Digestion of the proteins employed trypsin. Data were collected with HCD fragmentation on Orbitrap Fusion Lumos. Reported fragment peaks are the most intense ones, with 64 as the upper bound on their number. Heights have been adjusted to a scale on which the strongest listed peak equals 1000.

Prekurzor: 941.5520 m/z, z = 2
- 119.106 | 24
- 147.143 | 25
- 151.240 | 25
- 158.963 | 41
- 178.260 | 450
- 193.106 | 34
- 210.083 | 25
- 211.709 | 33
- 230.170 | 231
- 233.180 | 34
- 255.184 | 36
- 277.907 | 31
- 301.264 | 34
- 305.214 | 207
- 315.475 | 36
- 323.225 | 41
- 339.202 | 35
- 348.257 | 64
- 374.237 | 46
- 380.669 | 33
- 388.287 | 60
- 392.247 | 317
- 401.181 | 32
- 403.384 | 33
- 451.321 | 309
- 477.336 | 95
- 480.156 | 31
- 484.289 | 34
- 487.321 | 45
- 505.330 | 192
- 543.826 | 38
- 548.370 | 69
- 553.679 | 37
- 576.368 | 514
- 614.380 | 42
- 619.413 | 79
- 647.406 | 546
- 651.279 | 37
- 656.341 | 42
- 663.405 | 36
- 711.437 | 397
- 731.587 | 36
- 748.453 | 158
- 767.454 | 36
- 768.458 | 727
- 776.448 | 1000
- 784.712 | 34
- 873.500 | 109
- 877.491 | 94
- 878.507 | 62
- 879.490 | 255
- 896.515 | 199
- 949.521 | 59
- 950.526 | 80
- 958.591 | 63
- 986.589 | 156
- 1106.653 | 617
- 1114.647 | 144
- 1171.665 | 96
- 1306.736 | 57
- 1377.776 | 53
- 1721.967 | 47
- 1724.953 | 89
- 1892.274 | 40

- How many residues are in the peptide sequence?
  The peptide is 12 residues long.

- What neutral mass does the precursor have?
  First m/z − 1.00728, then × 2: 1881.089 Da.

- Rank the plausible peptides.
  [TMTpro]-SLAAEPIQGPYK[TMTpro]
Est. probability: 99%

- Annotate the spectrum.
  y1 +K[TMTpro] at 451.321, y2 +Y at 614.380, y3 +P at 711.437, y4 +G at 768.458, y5 +Q at 896.515, y7 +PI at 1106.653, y9 +AE at 1306.736, y10 +A at 1377.776, b1 +[TMTpro]-S at 392.247, b2 +L at 505.330, b3 +A at 576.368, b4 +A at 647.406, b5 +E at 776.448, b6 +P at 873.500, b7 +I at 986.589, b8 +Q at 1114.647, b9 +G at 1171.665, y5-NH3 at 879.490, b2-H2O at 487.321, a2 at 477.336, a3 at 548.370, a4 at 619.413, a5 at 748.453, a7 at 958.591, internal PIQ at 339.202, internal PIQGPY at 656.341, cleaved tag at 305.214

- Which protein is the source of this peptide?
  Murinoglobulin-1 (Mug1, P28665), residues 193 to 204; number of other genes with the same peptide: 2.

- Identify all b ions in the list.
  b1, b2, b3, b4, b5, b6, b7, b8 and b9.

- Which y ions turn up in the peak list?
  y1, y2, y3, y4, y5, y7, y9 and y10.